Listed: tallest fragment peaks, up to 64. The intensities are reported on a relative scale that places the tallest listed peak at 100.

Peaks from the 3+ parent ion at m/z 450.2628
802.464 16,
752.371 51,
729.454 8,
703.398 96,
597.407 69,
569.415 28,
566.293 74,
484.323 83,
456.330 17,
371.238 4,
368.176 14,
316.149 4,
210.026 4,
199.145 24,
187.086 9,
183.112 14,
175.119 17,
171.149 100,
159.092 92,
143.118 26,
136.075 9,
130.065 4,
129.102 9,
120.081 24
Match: RITLLWDYIR
Match confidence: high, 99%
PTMs: none; Explained intensity: 58%; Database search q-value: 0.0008; Measured neutral mass: 1347.767 Da
Annotated peaks: 175.12 -> y1+ | 566.29 -> y4+ | 752.37 -> y5+ | 371.24 -> b3+ | 484.32 -> b4+ | 597.41 -> b5+ | 368.18 -> y5-NH3++ | 456.33 -> a4+ | 569.42 -> a5+ | 136.08 -> imm(Y) | 159.09 -> imm(W)

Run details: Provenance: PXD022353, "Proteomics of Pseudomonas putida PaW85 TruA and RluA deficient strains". Sample origin: Pseudomonas putida KT2440. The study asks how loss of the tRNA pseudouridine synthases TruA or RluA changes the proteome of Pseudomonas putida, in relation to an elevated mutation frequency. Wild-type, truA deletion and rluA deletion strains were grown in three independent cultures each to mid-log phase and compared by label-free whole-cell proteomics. Experimental condition: strain: PaW85 (KT2440 isogenic); material: whole cells; genotype: truA deletion; medium: M9 glucose + casamino acids; time: mid-log phase. Protein cleavage by trypsin. Measured on LTQ Orbitrap XL.